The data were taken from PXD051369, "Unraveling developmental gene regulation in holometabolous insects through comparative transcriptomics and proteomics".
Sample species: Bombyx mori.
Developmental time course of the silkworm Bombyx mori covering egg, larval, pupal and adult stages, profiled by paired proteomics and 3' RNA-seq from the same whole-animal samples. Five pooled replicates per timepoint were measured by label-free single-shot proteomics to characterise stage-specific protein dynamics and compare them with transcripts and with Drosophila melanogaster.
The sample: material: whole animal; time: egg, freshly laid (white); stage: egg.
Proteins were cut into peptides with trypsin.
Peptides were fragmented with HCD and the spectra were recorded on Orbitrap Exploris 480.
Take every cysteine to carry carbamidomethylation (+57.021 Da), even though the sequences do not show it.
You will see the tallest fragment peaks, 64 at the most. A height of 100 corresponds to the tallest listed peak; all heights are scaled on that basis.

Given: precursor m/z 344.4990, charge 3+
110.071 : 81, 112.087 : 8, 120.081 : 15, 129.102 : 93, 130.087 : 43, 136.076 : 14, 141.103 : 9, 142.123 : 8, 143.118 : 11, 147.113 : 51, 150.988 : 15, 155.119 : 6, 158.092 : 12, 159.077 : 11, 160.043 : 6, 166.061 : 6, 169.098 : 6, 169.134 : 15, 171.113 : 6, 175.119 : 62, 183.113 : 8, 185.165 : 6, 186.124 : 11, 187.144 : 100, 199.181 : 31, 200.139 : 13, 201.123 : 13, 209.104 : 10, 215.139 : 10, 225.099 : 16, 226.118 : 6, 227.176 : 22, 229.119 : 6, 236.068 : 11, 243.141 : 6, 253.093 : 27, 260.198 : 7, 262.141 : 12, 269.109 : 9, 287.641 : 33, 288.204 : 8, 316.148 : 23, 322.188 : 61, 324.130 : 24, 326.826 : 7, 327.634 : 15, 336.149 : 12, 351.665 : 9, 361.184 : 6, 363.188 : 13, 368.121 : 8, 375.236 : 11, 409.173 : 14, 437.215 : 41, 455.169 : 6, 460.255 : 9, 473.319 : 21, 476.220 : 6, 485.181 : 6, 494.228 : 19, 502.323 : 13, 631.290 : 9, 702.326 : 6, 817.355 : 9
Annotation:
mz,ion
147.11,y1
262.14,y2
363.19,y3
494.23,y4
631.29,y5
316.15,y5^2+
702.33,y6
351.67,y6^2+
817.36,y7
215.14,b2
129.10,y1-18
130.09,y1-17
476.22,y4-18
187.14,a2
324.13,internal DAH
437.22,internal IDAH
455.17,internal DAHM
485.18,internal HMTD
110.07,imm. H
Proposed sequence: TIDAHMTDK (confident)
Modified residues: none; Error: -0.2 ppm; Bonds covered: 7 of 8; Neutral mass: 1030.475 Da